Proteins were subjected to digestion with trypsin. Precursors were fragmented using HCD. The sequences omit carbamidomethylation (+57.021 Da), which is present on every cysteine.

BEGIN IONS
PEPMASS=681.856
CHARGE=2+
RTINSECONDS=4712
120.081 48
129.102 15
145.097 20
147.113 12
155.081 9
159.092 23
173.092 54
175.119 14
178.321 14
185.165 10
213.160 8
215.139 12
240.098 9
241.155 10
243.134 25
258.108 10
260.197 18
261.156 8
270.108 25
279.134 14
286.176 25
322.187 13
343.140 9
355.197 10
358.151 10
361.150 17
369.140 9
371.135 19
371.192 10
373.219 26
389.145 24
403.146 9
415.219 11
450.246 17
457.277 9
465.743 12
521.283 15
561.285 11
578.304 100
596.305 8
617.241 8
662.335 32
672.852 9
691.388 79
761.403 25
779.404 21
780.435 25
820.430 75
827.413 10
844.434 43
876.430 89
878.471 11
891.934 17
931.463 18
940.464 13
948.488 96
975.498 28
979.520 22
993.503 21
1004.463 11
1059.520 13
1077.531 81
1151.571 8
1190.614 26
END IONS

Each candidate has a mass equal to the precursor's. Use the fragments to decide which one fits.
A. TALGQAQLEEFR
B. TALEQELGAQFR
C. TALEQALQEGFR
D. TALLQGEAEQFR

The peptide is TALEQELGAQFR (B). Match counts for b and y ions: 6 for A, 13 for B, 9 for C and 7 for D.

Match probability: 99%
Fragment ions: 175.119 -> y1, 322.187 -> y2, 450.246 -> y3, 521.283 -> y4, 578.304 -> y5, 691.388 -> y6, 820.430 -> y7, 948.488 -> y8, 1077.531 -> y9, 1190.614 -> y10, 173.092 -> b2, 286.176 -> b3, 415.219 -> b4, 931.463 -> y8-17, 465.743 -> y8-18(2+), 1059.520 -> y9-18, 155.081 -> b2-18, 145.097 -> a2, 672.852 -> precursor-18(2+), 215.139 -> int(LE-28), 240.098 -> int(EQ-18), 243.134 -> int(LE), 258.108 -> int(EQ), 371.192 -> int(LEQ), 120.081 -> immonium F